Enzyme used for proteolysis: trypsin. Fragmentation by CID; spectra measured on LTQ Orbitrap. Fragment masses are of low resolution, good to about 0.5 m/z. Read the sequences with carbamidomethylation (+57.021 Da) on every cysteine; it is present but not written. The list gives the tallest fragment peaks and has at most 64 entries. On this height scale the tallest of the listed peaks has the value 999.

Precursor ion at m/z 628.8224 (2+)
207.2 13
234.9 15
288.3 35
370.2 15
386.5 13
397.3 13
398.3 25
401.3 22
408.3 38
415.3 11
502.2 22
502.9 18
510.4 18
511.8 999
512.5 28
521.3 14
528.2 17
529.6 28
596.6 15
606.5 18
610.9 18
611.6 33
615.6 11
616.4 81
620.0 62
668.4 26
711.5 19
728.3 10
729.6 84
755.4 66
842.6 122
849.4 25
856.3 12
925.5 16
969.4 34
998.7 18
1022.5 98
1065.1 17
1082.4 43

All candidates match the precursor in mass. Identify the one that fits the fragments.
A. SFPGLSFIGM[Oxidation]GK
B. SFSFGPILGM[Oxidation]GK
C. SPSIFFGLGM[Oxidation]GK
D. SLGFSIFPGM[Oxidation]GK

A fits best.

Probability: 99%
Peaks accounted for:
| m/z | ion |
|---|---|
| 408.3 | y4 |
| 668.4 | y6 |
| 755.4 | y7 |
| 1022.5 | y10 |
| 511.8 | y10^2 |
| 502.2 | b5 |
| 849.4 | b8 |
| 1082.4 | a11 |
| 620.0 | parent-18^2 |